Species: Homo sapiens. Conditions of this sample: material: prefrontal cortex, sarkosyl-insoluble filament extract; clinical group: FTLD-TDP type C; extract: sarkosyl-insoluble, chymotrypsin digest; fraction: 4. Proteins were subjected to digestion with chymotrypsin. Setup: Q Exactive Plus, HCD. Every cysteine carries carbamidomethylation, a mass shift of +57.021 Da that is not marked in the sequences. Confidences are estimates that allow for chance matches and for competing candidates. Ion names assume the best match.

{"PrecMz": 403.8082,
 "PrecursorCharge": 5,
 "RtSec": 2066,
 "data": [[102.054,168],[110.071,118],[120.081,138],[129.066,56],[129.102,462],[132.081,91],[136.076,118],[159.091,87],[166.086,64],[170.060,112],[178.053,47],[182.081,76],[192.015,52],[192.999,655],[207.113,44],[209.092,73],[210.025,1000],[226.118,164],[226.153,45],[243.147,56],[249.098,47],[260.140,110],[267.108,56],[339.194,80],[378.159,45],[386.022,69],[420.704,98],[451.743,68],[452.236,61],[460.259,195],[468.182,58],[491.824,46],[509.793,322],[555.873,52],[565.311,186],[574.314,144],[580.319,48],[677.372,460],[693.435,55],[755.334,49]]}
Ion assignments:
* 182.08 = y1
* 580.32 = y4
* 677.37 = y5
* 339.19 = y5++
* 460.26 = y7++
* 509.79 = y8++
* 574.31 = y9++
* 378.16 = b6++
* 451.74 = y7-NH3++
* 565.31 = y9-H2O++
* 260.14 = a2
* 468.18 = internal EHSN
* 102.05 = imm(E)
* 110.07 = imm(H)
* 136.08 = imm(Y)
* 159.09 = imm(W)
Match: TWEHSNLEVNKPKNRY (0.90)
Mods: none
Chemical formula: C89H135N27O27
Mass error: +1.3 ppm
Share of listed intensity explained: 39%
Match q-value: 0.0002
Residues whose order the peaks leave open: T1-N6, N10-K11, K13-R15